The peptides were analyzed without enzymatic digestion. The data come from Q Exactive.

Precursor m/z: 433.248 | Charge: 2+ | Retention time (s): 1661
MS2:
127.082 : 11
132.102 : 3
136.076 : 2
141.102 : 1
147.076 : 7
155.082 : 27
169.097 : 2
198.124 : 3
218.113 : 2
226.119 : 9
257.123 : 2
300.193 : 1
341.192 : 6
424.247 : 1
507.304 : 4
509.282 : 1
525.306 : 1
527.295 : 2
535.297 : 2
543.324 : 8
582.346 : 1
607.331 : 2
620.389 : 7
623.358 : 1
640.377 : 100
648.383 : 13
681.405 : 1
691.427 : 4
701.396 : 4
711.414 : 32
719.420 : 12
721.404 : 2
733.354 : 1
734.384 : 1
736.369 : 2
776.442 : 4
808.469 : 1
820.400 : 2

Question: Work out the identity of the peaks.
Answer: 132.102 = y1+ +L, 300.193 = y3+ +PA, 543.324 = y5+ +SR, 640.377 = y6+ +P, 711.414 = y7+ +A, 808.469 = y8+ +P, 155.082 = b2+ +GP, 226.119 = b3+ +A, 198.124 = a3+, 424.247 = p-H2O++, 141.102 = int PA-CO, 169.097 = int PA, 341.192 = int PSR, 509.282 = int PAPSR

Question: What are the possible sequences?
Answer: GPAPSRPAL
Assignment confidence: 0.99

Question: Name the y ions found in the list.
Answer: y1, y3, y5, y6, y7 and y8.

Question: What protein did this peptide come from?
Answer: ATP-dependent RNA helicase DDX54 (DDX54, Q8TDD1), residues 620 to 628.

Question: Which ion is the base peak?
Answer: Peak at m/z 640.377, assigned y6+: the last 6 residues (PSRPAL), charge 1+.

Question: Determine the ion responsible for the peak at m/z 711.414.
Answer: That peak, m/z 711.414, is y7+: the last 7 residues (APSRPAL), charge 1+.